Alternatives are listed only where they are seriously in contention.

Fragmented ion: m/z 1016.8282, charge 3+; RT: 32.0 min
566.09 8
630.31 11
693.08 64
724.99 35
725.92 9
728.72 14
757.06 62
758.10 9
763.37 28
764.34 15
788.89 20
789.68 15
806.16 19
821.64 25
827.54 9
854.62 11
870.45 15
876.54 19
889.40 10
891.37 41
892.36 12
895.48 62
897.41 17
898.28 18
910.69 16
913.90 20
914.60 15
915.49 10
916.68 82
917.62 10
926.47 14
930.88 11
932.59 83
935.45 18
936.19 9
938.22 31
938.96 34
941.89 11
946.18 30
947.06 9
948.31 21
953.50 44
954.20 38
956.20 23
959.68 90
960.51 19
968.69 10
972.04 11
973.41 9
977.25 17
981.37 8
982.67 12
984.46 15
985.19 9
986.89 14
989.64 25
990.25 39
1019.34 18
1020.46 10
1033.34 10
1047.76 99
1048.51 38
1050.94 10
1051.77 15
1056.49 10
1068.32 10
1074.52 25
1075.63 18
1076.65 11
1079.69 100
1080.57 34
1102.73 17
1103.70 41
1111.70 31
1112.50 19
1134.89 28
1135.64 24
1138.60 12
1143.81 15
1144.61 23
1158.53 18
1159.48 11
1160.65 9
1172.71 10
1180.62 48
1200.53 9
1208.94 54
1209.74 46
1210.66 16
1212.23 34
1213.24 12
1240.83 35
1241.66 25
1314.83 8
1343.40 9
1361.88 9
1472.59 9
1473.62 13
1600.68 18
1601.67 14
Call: GDEGPIGHQGPIGQEGAPGRPGSPGLPGM(ox)PGR
ID confidence: 90%
Theoretical neutral mass: 3047.4632 Da; Precursor mass error: -0.1 ppm; Explained intensity: 30%; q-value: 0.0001; Protein: Collagen alpha-2(IV) chain (COL4A2, P08572); Measured neutral mass: 3047.463 Da
Assignments: 630.31 = y6 | 897.41 = y9 | 984.46 = y10 | 1138.60 = y12 | 724.99 = y15^2+ | 788.89 = y17^2+ | 946.18 = y20^2+ | 1050.94 = y22^2+ | 1079.69 = y23^2+ | 1143.81 = y24^2+ | 1212.23 = y25^2+ | 1240.83 = y26^2+ | 916.68 = y29^3+ | 959.68 = y30^3+ | 763.37 = b8 | 891.37 = b9 | 948.31 = b10 | 1158.53 = b12 | 1472.59 = b15 | 1600.68 = b17 | 956.20 = b20^2+ | 1033.34 = b22^2+ | 764.34 = b8 iso1 | 892.36 = b9 iso1 | 1159.48 = b12 iso1 | 1601.67 = b17 iso1

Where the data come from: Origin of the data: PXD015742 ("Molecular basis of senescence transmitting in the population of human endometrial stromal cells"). Sample species: Homo sapiens. Sample conditions: strain: endometrial stromal cells from menstrual blood; material: conditioned medium (secretome); treatment: sublethal H2O2 oxidative stress (senescent); time: 7 days after oxidative stress; medium: serum-free DMEM/F12, 16 h conditioning. Digestion protease: trypsin. Instrument | LTQ Orbitrap Velos. Fragment m/z values are accurate only to about 0.5.